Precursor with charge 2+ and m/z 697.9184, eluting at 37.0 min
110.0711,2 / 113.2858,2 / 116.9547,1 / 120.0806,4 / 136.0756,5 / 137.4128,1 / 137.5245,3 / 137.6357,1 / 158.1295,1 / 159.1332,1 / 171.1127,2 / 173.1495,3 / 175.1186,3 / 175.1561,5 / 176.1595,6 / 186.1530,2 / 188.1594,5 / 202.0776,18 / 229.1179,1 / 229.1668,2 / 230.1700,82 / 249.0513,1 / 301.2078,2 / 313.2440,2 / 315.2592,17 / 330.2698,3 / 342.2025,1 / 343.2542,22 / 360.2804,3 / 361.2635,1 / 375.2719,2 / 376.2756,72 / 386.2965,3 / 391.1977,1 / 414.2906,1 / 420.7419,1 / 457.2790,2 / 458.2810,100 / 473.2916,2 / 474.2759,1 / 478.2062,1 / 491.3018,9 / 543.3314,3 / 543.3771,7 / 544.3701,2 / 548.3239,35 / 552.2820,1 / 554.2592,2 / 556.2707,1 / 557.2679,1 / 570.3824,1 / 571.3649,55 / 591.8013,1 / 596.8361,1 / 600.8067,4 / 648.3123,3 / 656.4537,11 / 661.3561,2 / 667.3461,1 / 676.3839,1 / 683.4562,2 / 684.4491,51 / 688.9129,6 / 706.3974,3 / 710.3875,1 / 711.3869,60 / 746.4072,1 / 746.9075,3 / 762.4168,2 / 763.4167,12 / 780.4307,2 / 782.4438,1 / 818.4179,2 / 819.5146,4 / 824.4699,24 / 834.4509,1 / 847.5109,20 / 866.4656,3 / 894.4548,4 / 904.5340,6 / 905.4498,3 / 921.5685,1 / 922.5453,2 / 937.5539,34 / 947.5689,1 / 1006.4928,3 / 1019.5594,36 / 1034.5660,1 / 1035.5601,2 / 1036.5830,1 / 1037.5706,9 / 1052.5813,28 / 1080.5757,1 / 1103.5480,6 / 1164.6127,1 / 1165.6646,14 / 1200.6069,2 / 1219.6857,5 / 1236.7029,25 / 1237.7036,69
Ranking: {"[+229.1629]-LDLIYGDK[+229.1629]": 0.99}
Modified residues: a TMT 6/10/11-plex tag on the N-terminus and a TMT 6/10/11-plex tag on K8 | Chemical formula: C59[13C]8H109N11[15N]2O18 | Matched intensity: 70% | Backbone bonds with an ion: 7 of 7 | Order taken from the database: none
What each peak is:
m/z 458.28: b2
m/z 230.17: whole tag
m/z 376.28: y1
m/z 711.39: y4
m/z 571.36: b3
m/z 684.45: b4
m/z 1019.56: b7
m/z 548.32: y3
m/z 937.55: y6
m/z 1052.58: y7
m/z 824.47: y5
m/z 343.25: b1
m/z 847.51: b5
m/z 315.26: a1
m/z 656.45: a4
m/z 491.30: y2
m/z 688.91: precursor-H2O²⁺
m/z 904.53: b6
m/z 136.08: Y immonium
m/z 819.51: a5
m/z 1035.56: y7-NH3
m/z 473.29: y2-H2O
m/z 342.20: internal-DLI
m/z 1034.57: y7-H2O
m/z 474.28: y2-NH3
m/z 229.12: internal-DL
Another precursor seems to contribute: [+229.1629]-ALEYGMPPTSGLGIGMDR, charge 3, m/z 698.69; its peaks: y1 175.12, b2 414.29, y4 478.21, b3 543.33, y6 648.31, b4 706.40, b5 763.42, y8 818.42, b6 894.45, y9 905.45, y10 1006.49, y11 1103.55, y12 1200.61

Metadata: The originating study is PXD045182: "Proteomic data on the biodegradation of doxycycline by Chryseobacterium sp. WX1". The biological material was derived from Chryseobacterium sp. P567. Recorded for this sample: strain: WX1; material: cells; time: 24 h; medium: doxycycline degradation medium. Digestion: trypsin. The mass spectrometer used was Orbitrap Exploris 480, with HCD as the fragmentation method.